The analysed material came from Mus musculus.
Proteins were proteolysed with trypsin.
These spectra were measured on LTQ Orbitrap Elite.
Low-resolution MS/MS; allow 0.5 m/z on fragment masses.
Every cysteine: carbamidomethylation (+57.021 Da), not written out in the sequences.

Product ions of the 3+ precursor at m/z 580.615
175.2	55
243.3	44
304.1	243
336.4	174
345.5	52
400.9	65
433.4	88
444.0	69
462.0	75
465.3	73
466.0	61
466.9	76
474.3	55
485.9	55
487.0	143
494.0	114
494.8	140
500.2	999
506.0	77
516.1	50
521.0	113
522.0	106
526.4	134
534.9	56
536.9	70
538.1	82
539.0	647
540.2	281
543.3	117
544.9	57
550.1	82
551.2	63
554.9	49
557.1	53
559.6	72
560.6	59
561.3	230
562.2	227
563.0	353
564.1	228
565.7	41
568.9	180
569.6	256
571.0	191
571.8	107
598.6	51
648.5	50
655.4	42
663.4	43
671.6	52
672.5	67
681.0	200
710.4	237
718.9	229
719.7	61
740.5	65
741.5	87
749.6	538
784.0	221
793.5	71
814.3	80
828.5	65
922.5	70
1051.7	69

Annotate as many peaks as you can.
175.2 [y1 +R]; 304.1 [y2 +E]; 433.4 [y3 +E]; 561.3 [y4 +K]; 474.3 [y7++ +EEQ]; 539.0 [y8++ +E]; 681.0 [y10++ +RQ]; 749.6 [y11++ +H]; 500.2 [y11+++]; 243.3 [b2 +LE]; 793.5 [b6]; 922.5 [b7 +E]; 462.0 [b7++]; 1051.7 [b8 +E]; 526.4 [b8++]; 718.9 [b11++ +QKE]; 543.3 [y4-H2O or y12+++]

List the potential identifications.
LEHRQEEEQKEER
Conf.: 0.99

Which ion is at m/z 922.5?
m/z 922.5 is b7: the first 7 residues (LEHRQEE), charge 1+.

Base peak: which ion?
Peak m/z 500.2 -> y11+++: the last 11 residues (HRQEEEQKEER), charge 3+.

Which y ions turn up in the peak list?
y1, y2, y3, y4, y7, y8, y10 and y11.

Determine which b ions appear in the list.
b2, b6, b7, b8 and b11.